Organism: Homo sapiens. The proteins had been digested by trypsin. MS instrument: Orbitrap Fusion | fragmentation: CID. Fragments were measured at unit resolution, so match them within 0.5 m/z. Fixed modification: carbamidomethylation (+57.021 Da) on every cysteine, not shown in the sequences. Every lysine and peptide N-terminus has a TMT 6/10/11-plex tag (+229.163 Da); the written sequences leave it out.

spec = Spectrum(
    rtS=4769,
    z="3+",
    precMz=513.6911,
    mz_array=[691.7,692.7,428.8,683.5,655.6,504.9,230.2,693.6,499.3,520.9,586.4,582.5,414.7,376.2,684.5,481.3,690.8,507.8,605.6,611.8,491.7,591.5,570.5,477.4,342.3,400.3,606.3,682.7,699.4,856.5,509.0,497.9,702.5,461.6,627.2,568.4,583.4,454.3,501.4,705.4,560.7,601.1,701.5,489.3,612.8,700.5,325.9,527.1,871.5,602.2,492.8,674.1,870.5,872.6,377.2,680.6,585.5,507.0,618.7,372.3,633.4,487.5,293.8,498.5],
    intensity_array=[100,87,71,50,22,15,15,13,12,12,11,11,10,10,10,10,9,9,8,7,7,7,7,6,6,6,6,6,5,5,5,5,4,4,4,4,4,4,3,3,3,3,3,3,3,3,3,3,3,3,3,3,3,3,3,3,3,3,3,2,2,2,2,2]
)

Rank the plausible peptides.
GLVKPPLK (prob. 99%)

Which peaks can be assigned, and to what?
mz,ion
372.3,a2
376.2,y1
377.2,y1 M+1
400.3,b2
428.8,b4++
481.3,b3-H2O
489.3,y2
499.3,b3
507.8,parent-H2O+++
520.9,y5++
570.5,y6++
582.5,b7++
586.4,y3
683.5,y4
684.5,y4 M+1
856.5,b4